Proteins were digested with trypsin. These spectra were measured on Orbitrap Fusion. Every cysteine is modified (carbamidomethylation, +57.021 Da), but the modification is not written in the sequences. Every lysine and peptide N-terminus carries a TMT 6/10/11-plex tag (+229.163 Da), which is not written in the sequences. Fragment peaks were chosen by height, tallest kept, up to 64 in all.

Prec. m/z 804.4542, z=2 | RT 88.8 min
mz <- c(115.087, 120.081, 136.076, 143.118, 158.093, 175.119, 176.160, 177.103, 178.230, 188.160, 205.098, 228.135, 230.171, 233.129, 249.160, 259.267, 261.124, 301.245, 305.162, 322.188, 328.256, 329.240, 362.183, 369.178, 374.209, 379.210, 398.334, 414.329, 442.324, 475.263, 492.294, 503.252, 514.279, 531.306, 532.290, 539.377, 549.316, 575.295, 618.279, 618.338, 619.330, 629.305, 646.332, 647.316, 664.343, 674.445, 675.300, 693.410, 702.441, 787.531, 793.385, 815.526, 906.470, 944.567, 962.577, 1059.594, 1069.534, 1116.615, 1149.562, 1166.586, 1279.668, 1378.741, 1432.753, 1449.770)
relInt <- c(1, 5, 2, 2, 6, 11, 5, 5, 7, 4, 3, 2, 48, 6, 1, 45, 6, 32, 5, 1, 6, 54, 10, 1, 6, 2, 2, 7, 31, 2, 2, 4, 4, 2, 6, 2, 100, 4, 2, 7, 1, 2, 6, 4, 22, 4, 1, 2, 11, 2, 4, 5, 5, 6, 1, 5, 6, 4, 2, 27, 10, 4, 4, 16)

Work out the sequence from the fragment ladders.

The 2+ precursor ion, m/z 804.4542, has neutral mass 1606.894 Da.

The y ions, taken from the C-terminus, build up from water plus a proton (19.018):
y1 175.119: +156.101 = R
y2 322.188: +147.069 = F
y3 379.210: +57.022 = G
y4 492.294: +113.084 = L/I
y5 549.316: +57.022 = G
y6 664.343: +115.027 = tentatively D
y7 793.385: +129.042 = E
y8 906.470: +113.085 = L/I
y9 1069.534: +163.064 = Y
y10 1166.586: +97.052 = P
y11 1279.668: +113.082 = L/I
Subtract the last y ion from the whole peptide (MH+): 328.23 = V with the terminal +229.16

b series, read from the N-terminus, beginning at a proton (1.007):
b1 329.240: +328.233 = V with the terminal +229.16
b2 442.324: +113.084 = L/I
b3 539.377: +97.053 = P
b4 702.441: +163.064 = Y
b5 815.526: +113.085 = L/I
b6 944.567: +129.041 = E
b7 1059.594: +115.027 = tentatively D
b8 1116.615: +57.021 = G

What the steps support is VLPYLE<115.027>GLGFR; they leave the rest open. Mass does not tell L from I, so L stands for either.

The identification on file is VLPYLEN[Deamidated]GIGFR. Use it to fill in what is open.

115.027: N[Deamidated], 115.027 by calculation
Peptide mass: 1606.892 Da (calculated).

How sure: near certain, 99%
Peak assignments: {"549.32": "y5", "329.24": "b1", "230.17": "tag ion", "301.25": "a1", "442.32": "b2", "1166.59": "y10", "664.34": "y6", "702.44": "b4", "175.12": "y1", "362.18": "y3-NH3", "1279.67": "y11", "414.33": "a2", "532.29": "y5-NH3", "261.12": "int PY", "944.57": "b6", "1069.53": "y9", "374.21": "int LPY", "158.09": "y1-NH3", "233.13": "int PY-CO", "1059.59": "b7", "177.10": "int GF-CO", "815.53": "b5", "305.16": "y2-NH3", "120.08": "imm. F", "906.47": "y8", "793.39": "y7", "1116.62": "b8", "647.32": "y6-NH3", "674.45": "a4", "503.25": "int PYLE", "205.10": "int GF", "379.21": "y3", "618.28": "int PYLEN[Deamidated]", "1149.56": "y10-NH3", "787.53": "a5", "492.29": "y4", "475.26": "y4-NH3", "136.08": "imm. Y", "539.38": "b3", "228.14": "int GIG", "322.19": "y2", "675.30": "int PYLEN[Deamidated]G"}